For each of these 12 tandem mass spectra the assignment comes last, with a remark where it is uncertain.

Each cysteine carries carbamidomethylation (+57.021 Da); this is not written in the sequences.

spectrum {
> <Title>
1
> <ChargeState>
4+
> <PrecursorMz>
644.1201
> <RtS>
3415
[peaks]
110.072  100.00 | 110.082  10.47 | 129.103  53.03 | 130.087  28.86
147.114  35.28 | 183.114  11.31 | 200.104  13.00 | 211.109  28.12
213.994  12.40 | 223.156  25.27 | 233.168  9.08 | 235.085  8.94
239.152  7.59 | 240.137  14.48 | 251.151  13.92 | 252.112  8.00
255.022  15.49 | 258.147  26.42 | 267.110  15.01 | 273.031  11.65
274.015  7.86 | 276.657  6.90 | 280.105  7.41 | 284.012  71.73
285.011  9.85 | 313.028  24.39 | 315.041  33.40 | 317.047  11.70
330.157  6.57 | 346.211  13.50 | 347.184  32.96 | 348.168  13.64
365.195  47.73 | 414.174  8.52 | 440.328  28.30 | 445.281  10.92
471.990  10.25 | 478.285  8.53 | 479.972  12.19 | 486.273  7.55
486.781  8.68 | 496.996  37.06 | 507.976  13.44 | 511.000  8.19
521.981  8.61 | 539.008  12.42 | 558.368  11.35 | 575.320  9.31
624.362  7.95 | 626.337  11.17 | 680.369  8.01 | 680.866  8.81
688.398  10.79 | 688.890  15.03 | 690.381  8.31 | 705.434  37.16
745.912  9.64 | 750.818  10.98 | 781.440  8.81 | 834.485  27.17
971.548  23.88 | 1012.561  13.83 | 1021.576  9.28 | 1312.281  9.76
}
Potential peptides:
1. LNHIFRPQIEQIIHEFLVAQK (99%)
Intensity explained: 55%
Cleavages seen: 11 of 20
Measured neutral mass: 2572.451 Da
Stretches of unproven order: L1-H3, F5-R6, P7-Q11, A19-Q20
Peak identities: imm H (110.072); y1-H2O+ (129.103); b3+ (365.195); y6+ (705.434); y1+ (147.114); b3-H2O+ (347.184); y1-NH3+ (130.087); b2-NH3+ (211.109); y7+ (834.485); y2-NH3+ (258.147); HI-CO internal (223.156); y8+ (971.548); b11++ (688.890); HE internal (267.110); HI internal (251.151); b3-NH3+ (348.168); y3+ (346.211); AQ internal (200.104); y5+ (558.368); y4+ (445.281); y6-NH3+ (688.398); b11-NH3++ isotope (680.866); b6+ (781.440); b4+ (478.285); b11-NH3++ (680.369); NH internal (252.112); y8++ (486.273)

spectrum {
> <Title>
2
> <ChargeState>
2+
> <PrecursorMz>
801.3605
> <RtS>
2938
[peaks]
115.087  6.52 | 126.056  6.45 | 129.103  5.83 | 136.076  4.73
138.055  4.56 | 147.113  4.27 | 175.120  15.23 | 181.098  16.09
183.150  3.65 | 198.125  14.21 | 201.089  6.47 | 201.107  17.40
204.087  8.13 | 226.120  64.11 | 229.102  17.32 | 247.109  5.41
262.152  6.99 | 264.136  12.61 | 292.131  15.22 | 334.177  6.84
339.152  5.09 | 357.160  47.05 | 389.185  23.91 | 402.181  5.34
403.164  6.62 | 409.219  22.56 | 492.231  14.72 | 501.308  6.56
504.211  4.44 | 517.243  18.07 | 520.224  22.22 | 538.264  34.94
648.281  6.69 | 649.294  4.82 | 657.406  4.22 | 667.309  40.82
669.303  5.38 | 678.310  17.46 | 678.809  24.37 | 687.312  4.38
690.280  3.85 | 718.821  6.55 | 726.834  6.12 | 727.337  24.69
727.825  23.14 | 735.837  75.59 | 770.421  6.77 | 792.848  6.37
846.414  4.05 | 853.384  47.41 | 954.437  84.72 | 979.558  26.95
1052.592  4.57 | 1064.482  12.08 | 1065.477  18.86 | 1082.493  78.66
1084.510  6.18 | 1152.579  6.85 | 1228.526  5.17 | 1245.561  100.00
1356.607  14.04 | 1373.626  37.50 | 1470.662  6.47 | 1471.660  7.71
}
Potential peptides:
1. MPQYQTWEEFSR (99%)
Intensity explained: 83%
Cleavages seen: 11 of 11
Measured neutral mass: 1600.706 Da
Stretches of unproven order: none
Peak identities: y9+ (1245.561); y7+ (954.437); y8+ (1082.493); y11++ (735.837); PQ internal (226.120); y6+ (853.384); b3+ (357.160); y5+ (667.309); y10+ (1373.626); y4+ (538.264); y11-NH3++ (727.337); y10-NH3++ (678.809); PQY internal (389.185); y3+ (409.219); b4+ (520.224); y8-NH3+ (1065.477); PQYQ internal (517.243); y10-H2O++ (678.310); a2+ (201.107); b2+ (229.102); y1+ (175.120); QY internal (292.131); a4+ (492.231); PQ-CO internal (198.125); y10-NH3+ (1356.607); QY-CO internal (264.136); y8-H2O+ (1064.482); y11+ isotope (1471.660); y2+ (262.152); b5+ (648.281); y11+ (1470.662); parent-NH3++ (792.848); y11-H2O++ (726.834); y9-NH3+ (1228.526); b3-H2O+ (339.152); y5-H2O+ (649.294); imm Y (136.076); y10++ (687.312)

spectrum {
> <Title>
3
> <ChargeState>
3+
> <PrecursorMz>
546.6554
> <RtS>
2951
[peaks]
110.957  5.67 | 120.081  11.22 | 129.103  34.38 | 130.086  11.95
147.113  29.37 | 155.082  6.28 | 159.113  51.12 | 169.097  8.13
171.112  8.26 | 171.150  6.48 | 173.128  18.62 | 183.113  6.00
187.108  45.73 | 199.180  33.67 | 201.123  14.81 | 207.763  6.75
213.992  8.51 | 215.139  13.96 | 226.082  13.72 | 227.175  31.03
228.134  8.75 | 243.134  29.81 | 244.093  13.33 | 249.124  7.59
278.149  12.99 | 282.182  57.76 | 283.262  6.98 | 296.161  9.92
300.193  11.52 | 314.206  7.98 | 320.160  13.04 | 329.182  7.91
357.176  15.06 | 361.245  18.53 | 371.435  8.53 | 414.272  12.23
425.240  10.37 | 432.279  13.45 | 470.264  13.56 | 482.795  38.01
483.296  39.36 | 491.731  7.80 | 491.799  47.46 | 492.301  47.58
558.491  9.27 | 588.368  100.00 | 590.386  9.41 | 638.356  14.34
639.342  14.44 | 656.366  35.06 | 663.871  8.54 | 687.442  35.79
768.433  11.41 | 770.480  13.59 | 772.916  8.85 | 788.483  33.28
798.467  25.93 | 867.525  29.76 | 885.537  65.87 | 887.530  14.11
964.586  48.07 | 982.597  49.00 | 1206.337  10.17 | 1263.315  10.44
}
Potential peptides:
1. VSLLQN[+0.9840]PPTVGVATLK (65%)
2. VSLLQ[+0.9840]NPPTVGVATLK (30%)
The fragments leave the site open.
Measured neutral mass: 1636.944 Da
Peak identities (top candidate): y6+ (588.368); y9+ (885.537); b3-H2O+ (282.182); a2+ (159.113); y10+ (982.597); y10-H2O+ (964.586); y10++ isotope (492.301); y10++ (491.799); b2+ (187.108); y10-NH3++ (483.296); y10-H2O++ (482.795); y7+ (687.442); b6+ (656.366); y1-H2O+ (129.103); LL-CO internal (199.180); y8+ (788.483); LL internal (227.175); y9-H2O+ (867.525); y1+ (147.113); SL-CO internal (173.128); y3+ (361.245); LQN[+0.9840] internal (357.176); SL internal (201.123); b6-NH3+ (639.342); b6-H2O+ (638.356); TL internal (215.139); y8-H2O+ (770.480); LLQN[+0.9840] internal (470.264); y4+ (432.279); QN[+0.9840] internal (244.093); PPT-H2O internal (278.149); y4-H2O+ (414.272); y1-NH3+ (130.086); b3+ (300.193); PPT internal (296.161); GVA internal (228.134); VA internal (171.112); b2-H2O+ (169.097); SLL internal (314.206); GVAT internal (329.182); SL-H2O internal (183.113)

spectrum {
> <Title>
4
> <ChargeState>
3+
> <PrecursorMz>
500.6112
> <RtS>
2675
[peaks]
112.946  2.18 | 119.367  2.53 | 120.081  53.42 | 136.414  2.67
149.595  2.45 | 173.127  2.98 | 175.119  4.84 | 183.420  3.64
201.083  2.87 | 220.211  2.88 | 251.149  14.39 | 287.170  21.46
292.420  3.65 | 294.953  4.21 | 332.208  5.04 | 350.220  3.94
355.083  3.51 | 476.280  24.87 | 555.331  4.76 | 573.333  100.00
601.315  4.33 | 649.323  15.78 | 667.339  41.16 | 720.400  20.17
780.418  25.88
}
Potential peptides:
1. HLVSTEIFPTLSR (99%)
Intensity explained: 89%
Cleavages seen: 7 of 12
Measured neutral mass: 1498.812 Da
Stretches of unproven order: H1-L2, S4-E6, T10-S12
Peak identities: y5+ (573.333); imm F (120.081); b6+ (667.339); b7+ (780.418); y4+ (476.280); y5++ (287.170); y6+ (720.400); b6-H2O+ (649.323); b2+ (251.149); b3-H2O+ (332.208); y1+ (175.119); b3+ (350.220)

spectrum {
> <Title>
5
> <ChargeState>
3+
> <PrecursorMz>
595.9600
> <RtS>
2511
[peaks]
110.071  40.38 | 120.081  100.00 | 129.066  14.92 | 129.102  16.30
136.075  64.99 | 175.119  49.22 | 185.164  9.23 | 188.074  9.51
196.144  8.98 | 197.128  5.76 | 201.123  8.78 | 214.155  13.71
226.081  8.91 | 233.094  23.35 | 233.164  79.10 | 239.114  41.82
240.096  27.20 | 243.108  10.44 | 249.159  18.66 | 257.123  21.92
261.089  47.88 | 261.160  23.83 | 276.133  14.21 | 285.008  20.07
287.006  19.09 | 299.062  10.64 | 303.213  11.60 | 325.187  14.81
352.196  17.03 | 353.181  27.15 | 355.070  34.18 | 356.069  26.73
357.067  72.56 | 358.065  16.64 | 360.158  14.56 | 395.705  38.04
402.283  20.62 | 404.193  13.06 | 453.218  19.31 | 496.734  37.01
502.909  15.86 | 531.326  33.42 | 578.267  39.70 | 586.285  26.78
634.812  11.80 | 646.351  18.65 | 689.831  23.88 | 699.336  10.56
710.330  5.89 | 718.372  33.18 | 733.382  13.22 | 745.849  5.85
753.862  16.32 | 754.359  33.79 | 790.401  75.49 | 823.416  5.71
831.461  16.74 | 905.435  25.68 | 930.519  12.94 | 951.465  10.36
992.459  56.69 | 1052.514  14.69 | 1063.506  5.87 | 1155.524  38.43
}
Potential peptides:
1. LFQQ[+0.9840]IYSDGSDEVKR (80%)
2. LFQ[+0.9840]QIYSDGSDEVKR (15%)
The fragments leave the site open.
Measured neutral mass: 1784.858 Da
Peak identities (top candidate): imm F (120.081); a2+ (233.164); y7+ (790.401); imm Y (136.075); y9+ (992.459); y1+ (175.119); y10++ (578.267); y10+ (1155.524); y7++ (395.705); y9++ (496.734); y13-H2O++ (754.359); y4+ (531.326); y8+ (905.435); b2+ (261.160); y3+ (402.283); y8++ (453.218); y5+ (646.351); FQ internal (276.133); y6+ (733.382); y11++ (634.812); y2+ (303.213); y12++ (699.336)

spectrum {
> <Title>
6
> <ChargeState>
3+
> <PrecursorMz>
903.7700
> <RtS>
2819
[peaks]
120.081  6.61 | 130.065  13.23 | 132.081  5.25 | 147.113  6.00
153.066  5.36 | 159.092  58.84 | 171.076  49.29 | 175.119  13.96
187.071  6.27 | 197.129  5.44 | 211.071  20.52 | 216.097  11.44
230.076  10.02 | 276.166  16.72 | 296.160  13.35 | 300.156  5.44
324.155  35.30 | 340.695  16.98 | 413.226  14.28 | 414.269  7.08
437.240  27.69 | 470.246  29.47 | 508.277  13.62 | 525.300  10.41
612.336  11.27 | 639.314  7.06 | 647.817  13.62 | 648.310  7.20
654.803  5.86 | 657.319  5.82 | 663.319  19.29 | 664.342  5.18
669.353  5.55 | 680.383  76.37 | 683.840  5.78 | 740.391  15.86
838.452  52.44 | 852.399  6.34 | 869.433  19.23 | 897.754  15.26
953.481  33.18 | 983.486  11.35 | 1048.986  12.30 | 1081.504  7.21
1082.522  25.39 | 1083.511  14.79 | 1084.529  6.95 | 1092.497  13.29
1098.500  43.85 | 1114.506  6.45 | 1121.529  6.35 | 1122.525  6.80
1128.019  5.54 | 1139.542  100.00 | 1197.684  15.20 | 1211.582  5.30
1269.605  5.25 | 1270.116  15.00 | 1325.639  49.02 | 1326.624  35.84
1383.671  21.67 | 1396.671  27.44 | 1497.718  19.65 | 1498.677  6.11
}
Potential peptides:
1. [+42.0106]-EGLLASGAEGGDLTAWGEDGTPLGHTR (99%)
Intensity explained: 62%
Cleavages seen: 16 of 26
Measured neutral mass: 2708.288 Da
Stretches of unproven order: G2-L4, G7-L13, G20-T21, P22-L23
Peak identities: y11+ (1139.542); y6+ (680.383); imm W (159.092); y8+ (838.452); b3-H2O+ (324.155); y9+ (953.481); y4+ (470.246); b4-H2O+ (437.240); y13+ (1396.671); y10+ (1082.522); b2-H2O+ (211.071); y14+ (1497.718); y12++ (663.319); y6++ (340.695); y2+ (276.166); parent-H2O+++ (897.754); y26++ isotope (1270.116); y3+ (413.226); y1+ (175.119); b5-H2O+ (508.277); y22++ (1092.497); y21++ (1048.986); ASG internal (216.097); GGD internal (230.076); y11-NH3+ (1122.525); y11-H2O+ (1121.529); b9-H2O+ (852.399); EG internal (187.071); y12-NH3++ (654.803); y23++ (1128.019); y26++ (1269.605)

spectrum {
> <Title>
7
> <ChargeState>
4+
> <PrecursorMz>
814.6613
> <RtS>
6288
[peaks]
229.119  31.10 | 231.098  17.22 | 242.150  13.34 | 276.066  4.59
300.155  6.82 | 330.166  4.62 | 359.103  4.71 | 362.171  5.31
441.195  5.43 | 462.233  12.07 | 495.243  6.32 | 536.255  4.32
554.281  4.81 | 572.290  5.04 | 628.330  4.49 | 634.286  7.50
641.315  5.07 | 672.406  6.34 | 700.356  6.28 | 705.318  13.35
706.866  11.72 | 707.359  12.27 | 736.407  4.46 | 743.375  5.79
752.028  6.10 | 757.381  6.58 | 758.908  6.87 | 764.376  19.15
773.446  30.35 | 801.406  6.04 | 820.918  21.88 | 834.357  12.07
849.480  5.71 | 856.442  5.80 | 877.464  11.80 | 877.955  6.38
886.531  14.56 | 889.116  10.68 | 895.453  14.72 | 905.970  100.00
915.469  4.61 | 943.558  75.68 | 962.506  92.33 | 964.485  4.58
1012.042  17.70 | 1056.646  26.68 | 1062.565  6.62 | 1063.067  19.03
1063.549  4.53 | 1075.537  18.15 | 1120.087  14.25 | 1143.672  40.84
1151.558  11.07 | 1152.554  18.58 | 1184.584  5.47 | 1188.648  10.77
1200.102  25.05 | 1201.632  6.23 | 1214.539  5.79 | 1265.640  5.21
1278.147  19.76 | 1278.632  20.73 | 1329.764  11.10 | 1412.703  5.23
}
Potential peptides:
1. VETELQGVCDTVLGLLDSHLIKEAGDAESR with an M+1 precursor (90%)
Intensity explained: 57%
Cleavages seen: 20 of 29
Measured neutral mass: 3254.616 Da (M+1 peak)
Stretches of unproven order: V1-E2, E4-L5, S18-L20, I21-K22, G25-D26, A27-R30
Peak identities: y17++ (905.970); y18++ (962.506); b2+ (229.119); y22++ (1200.102); y15++ (820.918); y24++ (1278.147); y14++ (764.376); y20++ isotope (1063.067); y10+ (1075.537); y19++ (1012.042); ET internal (231.098); y21++ (1120.087); y7+ (705.318); LQ internal (242.150); y4+ (462.233); y8+ (834.357); y16++ (877.464); y13++ (706.866); y6+ (634.286); y20++ (1062.565); b7+ (757.381); b6+ (700.356); b8+ (856.442); b11-H2O+ (1214.539); b4-H2O+ (441.195); y13+ (1412.703); b5+ (572.290); b5-H2O+ (554.281); b3+ (330.166); CD internal (276.066)

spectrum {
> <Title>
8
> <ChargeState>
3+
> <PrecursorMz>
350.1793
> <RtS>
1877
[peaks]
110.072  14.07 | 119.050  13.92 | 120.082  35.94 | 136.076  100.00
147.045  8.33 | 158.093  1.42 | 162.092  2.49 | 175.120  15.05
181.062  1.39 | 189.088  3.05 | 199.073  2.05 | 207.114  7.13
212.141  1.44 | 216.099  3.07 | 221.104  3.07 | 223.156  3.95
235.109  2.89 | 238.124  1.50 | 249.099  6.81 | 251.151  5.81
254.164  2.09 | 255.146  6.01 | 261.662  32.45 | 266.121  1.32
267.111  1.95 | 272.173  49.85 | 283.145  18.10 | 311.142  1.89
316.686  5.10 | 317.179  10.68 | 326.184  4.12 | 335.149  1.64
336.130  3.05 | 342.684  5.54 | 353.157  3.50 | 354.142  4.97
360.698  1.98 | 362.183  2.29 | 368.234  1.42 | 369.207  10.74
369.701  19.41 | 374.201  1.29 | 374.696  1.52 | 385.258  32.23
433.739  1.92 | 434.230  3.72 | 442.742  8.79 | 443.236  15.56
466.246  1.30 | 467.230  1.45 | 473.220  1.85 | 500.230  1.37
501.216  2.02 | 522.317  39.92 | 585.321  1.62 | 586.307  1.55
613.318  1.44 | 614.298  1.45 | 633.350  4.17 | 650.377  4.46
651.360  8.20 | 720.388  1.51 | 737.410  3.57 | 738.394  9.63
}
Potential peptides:
1. YFSQ[+0.9840]HLPR (99%)
Intensity explained: 78%
Cleavages seen: 7 of 7
Measured neutral mass: 1047.516 Da
Stretches of unproven order: none
Peak identities: imm Y (136.076); y2+ (272.173); y4+ (522.317); imm F (120.082); y4++ (261.662); y3+ (385.258); y6++ (369.701); a2+ (283.145); y7++ (443.236); y1+ (175.120); imm H (110.072); y6+ (738.394); y5+ (651.360); FS-CO internal (207.114); y2-NH3+ (255.146); HL internal (251.151); SQ[+0.9840]H internal (354.142); y5++ (326.184); HL-CO internal (223.156); y7-H2O++ (434.230); SQ[+0.9840]H-H2O internal (336.130); FS internal (235.109); y2-H2O+ (254.164); y6-H2O++ (360.698); Q[+0.9840]H internal (267.111); b2+ (311.142); y6-H2O+ (720.388); SQ[+0.9840]HL internal (467.230); y1-NH3+ (158.093); y3-NH3+ (368.234)

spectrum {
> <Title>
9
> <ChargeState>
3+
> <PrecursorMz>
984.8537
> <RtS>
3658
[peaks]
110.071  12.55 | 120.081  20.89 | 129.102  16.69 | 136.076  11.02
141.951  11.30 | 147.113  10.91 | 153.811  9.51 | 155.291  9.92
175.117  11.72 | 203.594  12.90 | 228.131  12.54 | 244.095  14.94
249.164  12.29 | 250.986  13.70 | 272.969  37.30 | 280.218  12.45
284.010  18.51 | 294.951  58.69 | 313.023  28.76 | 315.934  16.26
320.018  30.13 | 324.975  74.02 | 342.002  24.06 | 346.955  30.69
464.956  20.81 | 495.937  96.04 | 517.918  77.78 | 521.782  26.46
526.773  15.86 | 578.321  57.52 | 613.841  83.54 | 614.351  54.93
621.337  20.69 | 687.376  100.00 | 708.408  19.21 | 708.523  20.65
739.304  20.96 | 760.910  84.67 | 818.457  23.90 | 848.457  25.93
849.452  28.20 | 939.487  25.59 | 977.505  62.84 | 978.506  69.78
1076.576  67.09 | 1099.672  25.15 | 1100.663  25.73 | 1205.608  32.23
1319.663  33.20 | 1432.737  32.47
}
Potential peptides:
1. RKQPFTHFLAFFLNEVEVQEGFLR (99%)
Intensity explained: 45%
Cleavages seen: 12 of 23
Measured neutral mass: 2951.539 Da
Stretches of unproven order: R1-F8, V18-Q19, E20-L23
Peak identities: b11++ (687.376); b12++ (760.910); b10++ (613.841); y8+ isotope (978.506); y9+ (1076.576); y8+ (977.505); b9++ (578.321); y11+ (1319.663); y12+ (1432.737); y10+ (1205.608); b8++ (521.782); y7+ (848.457); imm F (120.081); y5+ (621.337); imm H (110.071); y1+ (175.117)

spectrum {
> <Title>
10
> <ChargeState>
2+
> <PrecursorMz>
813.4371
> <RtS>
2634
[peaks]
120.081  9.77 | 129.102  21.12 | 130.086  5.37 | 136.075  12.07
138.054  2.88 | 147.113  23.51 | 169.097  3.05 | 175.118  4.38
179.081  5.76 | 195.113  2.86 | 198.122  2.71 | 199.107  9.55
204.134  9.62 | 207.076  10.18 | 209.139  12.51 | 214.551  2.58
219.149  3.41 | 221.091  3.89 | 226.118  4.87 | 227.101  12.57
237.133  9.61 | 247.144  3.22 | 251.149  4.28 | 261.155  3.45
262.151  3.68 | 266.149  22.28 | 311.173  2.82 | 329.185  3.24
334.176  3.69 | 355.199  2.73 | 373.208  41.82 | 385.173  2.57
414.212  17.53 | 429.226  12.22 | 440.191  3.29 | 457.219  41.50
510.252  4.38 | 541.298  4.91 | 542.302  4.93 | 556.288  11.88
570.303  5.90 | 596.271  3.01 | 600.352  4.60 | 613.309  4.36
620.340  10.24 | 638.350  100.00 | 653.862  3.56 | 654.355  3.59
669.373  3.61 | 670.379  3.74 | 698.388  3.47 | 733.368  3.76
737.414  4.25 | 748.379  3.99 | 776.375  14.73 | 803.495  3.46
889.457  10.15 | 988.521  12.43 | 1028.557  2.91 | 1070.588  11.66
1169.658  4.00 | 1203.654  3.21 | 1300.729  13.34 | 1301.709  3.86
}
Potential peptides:
1. [+43.0058]-YLHVGYIVPPAPEK (99%)
Intensity explained: 76%
Cleavages seen: 11 of 13
Measured neutral mass: 1624.860 Da
Stretches of unproven order: P10-A11, P12-E13
Peak identities: y6+ (638.350); y3+ (373.208); b3+ (457.219); y1+ (147.113); PPA internal (266.149); y1-H2O+ (129.102); b6+ (776.375); PE internal (227.101); HV-CO internal (209.139); b8+ (988.521); a3+ (429.226); imm Y (136.075); b4+ (556.288); y10+ (1070.588); y6-H2O+ (620.340); b1+ (207.076); b7+ (889.457); HV internal (237.133); PE-CO internal (199.107); a1+ (179.081); y1-NH3+ (130.086); y5+ (541.298); b5+ (613.309); LH internal (251.149); y7+ (737.414); y11+ (1169.658); a6+ (748.379); GY internal (221.091); GYI internal (334.176); y12++ (653.862); PA internal (169.097); PP internal (195.113); y3-H2O+ (355.199)

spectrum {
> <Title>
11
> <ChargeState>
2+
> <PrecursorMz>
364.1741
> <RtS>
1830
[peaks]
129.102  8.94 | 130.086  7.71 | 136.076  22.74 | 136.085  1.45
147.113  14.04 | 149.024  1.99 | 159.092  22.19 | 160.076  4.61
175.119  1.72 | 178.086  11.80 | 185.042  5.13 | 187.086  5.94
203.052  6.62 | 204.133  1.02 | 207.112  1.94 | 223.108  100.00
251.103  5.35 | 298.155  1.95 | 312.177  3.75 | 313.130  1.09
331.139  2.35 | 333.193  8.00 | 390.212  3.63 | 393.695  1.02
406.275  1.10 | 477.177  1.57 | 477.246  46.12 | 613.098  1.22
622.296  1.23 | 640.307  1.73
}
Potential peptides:
1. SYSGWK (99%)
Intensity explained: 82%
Cleavages seen: 5 of 5
Measured neutral mass: 726.334 Da
Stretches of unproven order: none
Peak identities: a2+ (223.108); y4+ (477.246); imm Y (136.076); imm W (159.092); y1+ (147.113); y1-H2O+ (129.102); y2+ (333.193); y1-NH3+ (130.086); b2+ (251.103); y3+ (390.212); SGW internal (331.139); y5+ (640.307); y5-H2O+ (622.296); SGW-H2O internal (313.130)

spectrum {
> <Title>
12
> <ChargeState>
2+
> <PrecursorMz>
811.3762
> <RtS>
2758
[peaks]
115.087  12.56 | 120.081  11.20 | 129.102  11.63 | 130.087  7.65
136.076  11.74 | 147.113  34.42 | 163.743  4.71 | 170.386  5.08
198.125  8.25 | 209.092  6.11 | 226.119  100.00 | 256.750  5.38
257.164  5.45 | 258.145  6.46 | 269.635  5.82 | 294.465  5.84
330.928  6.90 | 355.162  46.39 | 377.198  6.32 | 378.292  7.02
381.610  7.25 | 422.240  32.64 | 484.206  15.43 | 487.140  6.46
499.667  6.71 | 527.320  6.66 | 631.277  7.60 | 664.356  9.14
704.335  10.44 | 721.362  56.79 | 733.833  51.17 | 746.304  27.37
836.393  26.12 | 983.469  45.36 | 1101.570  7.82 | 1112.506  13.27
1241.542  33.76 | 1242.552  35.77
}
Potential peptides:
1. [+42.0106]-IPQEEFDGNQFQK (50%)
2. [+42.0106]-LPQEEFDGNQFQK (50%)
These differ only by I and L, which have the same mass.
Measured neutral mass: 1620.738 Da
Peak identities (top candidate): PQ internal (226.119); y6+ (721.362); y12++ (733.833); PQE internal (355.162); y8+ (983.469); y10+ isotope (1242.552); y1+ (147.113); y10+ (1241.542); y3+ (422.240); PQEEFD internal (746.304); y7+ (836.393); PQEE internal (484.206); y9+ (1112.506); y1-H2O+ (129.102); imm F (120.081); y6-NH3+ (704.335); PQ-CO internal (198.125); y1-NH3+ (130.087); PQEEF internal (631.277); y2-NH3+ (258.145)

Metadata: Sample species: Homo sapiens. Proteins were proteolysed with trypsin. Fragmentation technique: HCD.